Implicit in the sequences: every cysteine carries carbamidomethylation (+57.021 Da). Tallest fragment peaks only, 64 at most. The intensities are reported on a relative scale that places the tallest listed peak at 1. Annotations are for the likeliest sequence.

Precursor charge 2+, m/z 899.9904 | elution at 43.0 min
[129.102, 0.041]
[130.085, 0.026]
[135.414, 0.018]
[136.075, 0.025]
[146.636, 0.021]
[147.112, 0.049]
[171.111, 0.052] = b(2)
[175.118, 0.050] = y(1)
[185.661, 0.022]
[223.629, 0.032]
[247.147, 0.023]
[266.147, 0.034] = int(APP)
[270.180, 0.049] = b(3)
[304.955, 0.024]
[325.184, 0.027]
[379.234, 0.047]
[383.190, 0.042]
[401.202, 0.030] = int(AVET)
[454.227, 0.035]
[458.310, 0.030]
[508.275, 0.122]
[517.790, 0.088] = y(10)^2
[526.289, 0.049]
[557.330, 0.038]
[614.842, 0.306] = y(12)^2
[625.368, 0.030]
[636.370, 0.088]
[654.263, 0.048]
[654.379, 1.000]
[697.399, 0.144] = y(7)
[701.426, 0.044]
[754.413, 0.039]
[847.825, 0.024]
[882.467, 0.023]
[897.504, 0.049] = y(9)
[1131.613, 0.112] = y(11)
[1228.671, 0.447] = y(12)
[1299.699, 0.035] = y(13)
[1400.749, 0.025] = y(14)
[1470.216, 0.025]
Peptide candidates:
1. VAVETAPPHSLPVTGAPR (prob. 99%)
Modified residues: none
Chemical formula: C80H131N23O24
Precursor mass error: -4.2 ppm
Explained intensity: 42%
Cleavages seen: 10 of 17
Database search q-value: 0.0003
Residues whose order the peaks leave open: V1-A2, S10-L11, P12-P17

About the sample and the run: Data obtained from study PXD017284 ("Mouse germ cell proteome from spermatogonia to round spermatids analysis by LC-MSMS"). Sampled organism(s): Mus musculus. Experimental condition: material: male germ cells; fraction: fraction 3. The proteins underwent trypsin digestion. These are HCD spectra acquired on Q Exactive HF.